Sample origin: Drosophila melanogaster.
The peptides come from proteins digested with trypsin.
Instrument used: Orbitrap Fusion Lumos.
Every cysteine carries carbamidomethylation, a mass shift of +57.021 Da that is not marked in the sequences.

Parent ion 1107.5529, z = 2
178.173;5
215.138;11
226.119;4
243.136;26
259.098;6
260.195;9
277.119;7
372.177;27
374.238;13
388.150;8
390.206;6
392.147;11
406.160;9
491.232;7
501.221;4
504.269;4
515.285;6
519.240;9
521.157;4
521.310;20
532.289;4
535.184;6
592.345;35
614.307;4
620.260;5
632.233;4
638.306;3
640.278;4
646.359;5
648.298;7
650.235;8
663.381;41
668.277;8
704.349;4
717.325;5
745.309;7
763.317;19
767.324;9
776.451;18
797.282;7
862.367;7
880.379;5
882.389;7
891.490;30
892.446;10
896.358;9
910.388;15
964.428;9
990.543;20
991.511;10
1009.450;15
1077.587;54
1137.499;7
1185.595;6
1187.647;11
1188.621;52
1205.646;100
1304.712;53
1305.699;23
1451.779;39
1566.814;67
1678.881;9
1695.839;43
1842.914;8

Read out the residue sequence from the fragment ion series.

For the precursor at m/z 1107.5529 in charge state 2+, the neutral mass is 2213.091 Da.

Reading from the C-terminal end, the y series starts at water plus a proton (19.018):
y2 260.195: +241.177 = a gap consistent with K + L/I
y3 374.238: +114.043 = N
y4 521.310: +147.072 = F
y5 592.345: +71.035 = A
y6 663.381: +71.036 = A
y7 776.451: +113.070 = L/I
y8 891.490: +115.039 = D
y9 990.543: +99.053 = V
y10 1077.587: +87.044 = S
y11 1205.646: +128.059 = Q
y12 1304.712: +99.066 = V
y13 1451.779: +147.067 = F
y14 1566.814: +115.035 = D
y15 1695.839: +129.025 = E
y16 1842.914: +147.075 = F
From the end of the y ladder to the whole peptide (MH+): 371.18 = an unresolved gap

Start at 1.007 (a proton) and follow the b series from the N-terminus:
b2 243.136: +242.129 = a gap consistent with E + L/I, or K + N
b3 372.177: +129.041 = E
b4 519.240: +147.063 = F
b5 648.298: +129.058 = E
b6 763.317: +115.019 = D
b7 910.388: +147.071 = F
b8 1009.450: +99.062 = V
b9 1137.499: +128.049 = Q

So far the sequence reads [242.129 Da]EFEDFVQSVDLAAFN[241.177 Da], with masses in place of the unread parts. Mass does not tell L from I, so L stands for either.

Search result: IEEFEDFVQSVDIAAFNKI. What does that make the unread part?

IE weighs 242.127, for the gap of 242.129.
KI weighs 241.179, for the gap of 241.177.
The whole peptide comes to 2213.089 Da, against 2213.091 measured.

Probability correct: 0.99
Interpreted peaks:
m/z 215.138: a2
m/z 243.136: b2
m/z 260.195: y2
m/z 277.119: internal EF
m/z 372.177: b3
m/z 374.238: y3
m/z 388.150: internal EEF-H2O
m/z 392.147: internal FED
m/z 406.160: internal EEF
m/z 519.240: b4
m/z 521.310: y4
m/z 592.345: y5
m/z 646.359: y6-NH3
m/z 648.298: b5
m/z 663.381: y6
m/z 745.309: b6-H2O
m/z 763.317: b6
m/z 776.451: y7
m/z 882.389: a7
m/z 891.490: y8
m/z 910.388: b7
m/z 990.543: y9
m/z 1009.450: b8
m/z 1077.587: y10
m/z 1137.499: b9
m/z 1187.647: y11-H2O
m/z 1188.621: y11-NH3
m/z 1205.646: y11
m/z 1304.712: y12
m/z 1451.779: y13
m/z 1566.814: y14
m/z 1695.839: y15
m/z 1842.914: y16